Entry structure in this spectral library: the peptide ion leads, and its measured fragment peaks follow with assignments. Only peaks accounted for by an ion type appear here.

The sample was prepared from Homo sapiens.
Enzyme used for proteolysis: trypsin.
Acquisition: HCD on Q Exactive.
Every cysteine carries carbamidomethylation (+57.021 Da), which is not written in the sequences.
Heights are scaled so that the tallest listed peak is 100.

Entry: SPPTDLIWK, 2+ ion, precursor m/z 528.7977
74.061 9 T immonium
84.082 15 K-NH3 immonium
86.098 100 L/I immonium
129.104 25 y1-H2O
130.088 9 y1-NH3
147.115 24 y1
157.099 96 a2
185.095 35 b2
201.126 7 int. DL-CO
229.121 5 int. DL
329.185 5 y5-NH3++
333.198 15 y2
427.224 21 int. PTDL
436.752 10 y7++
485.279 24 y8++
559.361 5 y4
775.438 8 y6
872.497 65 y7
Certainty: 99%

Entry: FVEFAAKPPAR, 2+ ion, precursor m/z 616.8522
102.056 21 E immonium
120.082 80 F immonium
175.121 100 y1
219.153 60 a2
247.149 34 b2
376.191 24 b3
429.262 15 y8++
440.269 75 y4
493.780 20 y9++
494.276 21 b9++
568.371 19 y5
639.399 32 y6
710.441 39 y7
857.510 32 y8
986.551 35 y9
987.542 19 b9
Certainty: 99%

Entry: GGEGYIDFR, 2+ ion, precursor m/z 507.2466
84.045 15 E-H2O immonium
86.098 100 L/I immonium
87.057 11 a2
88.041 4 D immonium
102.056 32 E immonium
115.052 16 b2
120.083 20 F immonium
136.077 28 Y immonium
158.094 4 y1-NH3
175.121 25 y1
187.076 10 int. GE
201.126 10 int. ID-CO
216.101 4 a3
229.123 5 int. ID
244.096 5 b3
322.192 34 y2
437.220 11 y3
550.308 13 y4
770.393 18 y6
Certainty: 99%

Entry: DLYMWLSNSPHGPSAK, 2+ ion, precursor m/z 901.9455
129.105 32 y1-H2O
136.078 74 Y immonium
147.116 23 y1
159.095 34 W immonium
201.127 23 a2
229.123 42 b2
392.185 84 b3
459.265 24 y5
523.238 25 b4
693.382 29 y7
706.341 16 y13++
780.410 21 y8
892.945 60 precursor-H2O++
894.472 20 y9
981.489 100 y10
1094.568 84 y11
1280.652 65 y12
1411.720 27 y13
Certainty: 99%